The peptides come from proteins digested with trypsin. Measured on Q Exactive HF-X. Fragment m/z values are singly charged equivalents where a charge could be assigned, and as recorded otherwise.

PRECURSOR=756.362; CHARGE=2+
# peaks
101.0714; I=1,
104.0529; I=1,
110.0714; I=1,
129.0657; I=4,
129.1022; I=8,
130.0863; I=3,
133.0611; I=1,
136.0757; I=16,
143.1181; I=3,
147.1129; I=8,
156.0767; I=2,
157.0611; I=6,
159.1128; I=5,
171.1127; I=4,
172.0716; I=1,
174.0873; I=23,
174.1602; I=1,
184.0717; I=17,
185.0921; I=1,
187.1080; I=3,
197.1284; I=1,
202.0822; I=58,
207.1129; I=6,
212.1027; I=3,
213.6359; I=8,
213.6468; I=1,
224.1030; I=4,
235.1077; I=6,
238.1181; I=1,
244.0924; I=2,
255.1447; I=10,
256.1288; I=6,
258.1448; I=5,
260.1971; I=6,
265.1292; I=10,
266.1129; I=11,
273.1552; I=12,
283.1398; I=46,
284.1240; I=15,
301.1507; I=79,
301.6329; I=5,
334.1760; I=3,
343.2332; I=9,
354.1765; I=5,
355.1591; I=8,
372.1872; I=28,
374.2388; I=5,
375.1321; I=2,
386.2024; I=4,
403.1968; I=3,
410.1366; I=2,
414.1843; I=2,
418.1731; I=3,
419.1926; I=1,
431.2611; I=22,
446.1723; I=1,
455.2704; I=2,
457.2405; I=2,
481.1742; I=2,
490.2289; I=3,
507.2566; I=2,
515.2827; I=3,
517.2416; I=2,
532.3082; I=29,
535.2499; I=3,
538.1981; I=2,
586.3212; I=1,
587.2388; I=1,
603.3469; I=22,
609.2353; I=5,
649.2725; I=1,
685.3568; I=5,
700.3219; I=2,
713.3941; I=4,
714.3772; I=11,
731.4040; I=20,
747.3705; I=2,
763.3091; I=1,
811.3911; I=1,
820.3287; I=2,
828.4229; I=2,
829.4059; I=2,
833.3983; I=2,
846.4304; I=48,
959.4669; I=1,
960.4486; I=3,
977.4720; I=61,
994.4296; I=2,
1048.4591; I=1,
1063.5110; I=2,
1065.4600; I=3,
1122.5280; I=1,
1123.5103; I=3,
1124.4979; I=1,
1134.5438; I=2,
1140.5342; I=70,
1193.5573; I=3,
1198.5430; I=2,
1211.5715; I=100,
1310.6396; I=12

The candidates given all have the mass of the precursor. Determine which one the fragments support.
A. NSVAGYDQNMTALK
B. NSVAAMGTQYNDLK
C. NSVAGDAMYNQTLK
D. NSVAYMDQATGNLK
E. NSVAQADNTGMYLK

D (NSVAYMDQATGNLK). The matched b and y ions number 8 for A, 9 for B, 9 for C, 16 for D and 8 for E.

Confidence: secure, 99%
Marked peaks:
101.07  Imm-Q
104.05  Imm-M
129.10  y1-H2O
130.09  y1-NH3
136.08  Imm-Y
143.12  int VA-CO
147.11  y1
159.11  int SV-CO
171.11  int VA
172.07  int GN
174.09  a2
184.07  b2-H2O
187.11  int SV
202.08  b2
207.11  int AY-CO
235.11  int AY
244.09  int DQ
258.14  int SVA
260.20  y2
273.16  a3
283.14  b3-H2O
284.12  b3-NH3
301.15  b3
334.18  int VAY
354.18  b4-H2O
355.16  b4-NH3
372.19  b4
374.24  y3
375.13  int MDQ
386.20  int TGNL
410.14  int YMD
431.26  y4
446.17  int MDQA
481.17  int AYMD
507.26  a5
515.28  y5-NH3
517.24  b5-H2O
532.31  y5
535.25  b5
538.20  int YMDQ
586.32  y6-NH3
603.35  y6
713.39  y7-H2O
714.38  y7-NH3
731.40  y7
763.31  b7-H2O
828.42  y8-H2O
829.41  y8-NH3
846.43  y8
959.47  y9-H2O
960.45  y9-NH3
977.47  y9
1122.53  y10-H2O
1123.51  y10-NH3
1140.53  y10
1193.56  y11-H2O
1211.57  y11
1310.64  y12